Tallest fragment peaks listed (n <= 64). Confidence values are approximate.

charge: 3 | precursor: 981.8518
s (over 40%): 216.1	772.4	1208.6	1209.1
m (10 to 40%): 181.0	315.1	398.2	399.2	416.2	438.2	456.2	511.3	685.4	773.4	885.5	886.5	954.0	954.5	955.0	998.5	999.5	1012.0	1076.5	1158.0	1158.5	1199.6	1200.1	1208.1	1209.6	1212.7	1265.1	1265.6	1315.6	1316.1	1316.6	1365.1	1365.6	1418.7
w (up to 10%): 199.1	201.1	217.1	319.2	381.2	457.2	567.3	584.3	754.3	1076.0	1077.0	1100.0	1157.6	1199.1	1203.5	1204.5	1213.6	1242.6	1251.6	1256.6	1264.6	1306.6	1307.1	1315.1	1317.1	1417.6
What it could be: {"SQVTITYEDGRPVGIDTILISTQHTAK": "secure, 99%"}
Modified residues: none
Intensity explained: 59%
Bonds covered: 16 of 26
Source protein: S-adenosylmethionine synthase (metK, Q10VU5)
Position in protein: 178-204
Order taken from the database: S1-Q2, G10-D16, T17-I18, T25-K27
Peak labels: 199.1 b2-NH3 | 201.1 y2-NH3 | 216.1 b2 | 315.1 b3 | 319.2 y3 | 398.2 b4-H2O | 416.2 b4 | 438.2 y4-H2O | 456.2 y4 | 457.2 y4 M+1 | 511.3 b5-H2O | 584.3 y5 | 685.4 y6 | 754.3 y7-H2O | 772.4 y7 | 773.4 y7 M+1 | 885.5 y8 | 886.5 y8 M+1 | 954.5 y18²⁺ | 998.5 y9 | 999.5 y9 M+1 | 1012.0 y19²⁺ | 1076.0 y20²⁺ | 1158.0 y21²⁺ | 1199.1 y22-H2O²⁺ | 1208.6 y22²⁺ | 1212.7 y11 | 1213.6 y11 M+1 | 1265.1 y23²⁺ | 1315.6 y24²⁺ | 1365.1 y25²⁺

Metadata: The specimen is from Trichodesmium erythraeum IMS101. The sample was digested using trypsin. Data acquired on Orbitrap Fusion. The fragment scans are low resolution (about ±0.5 m/z).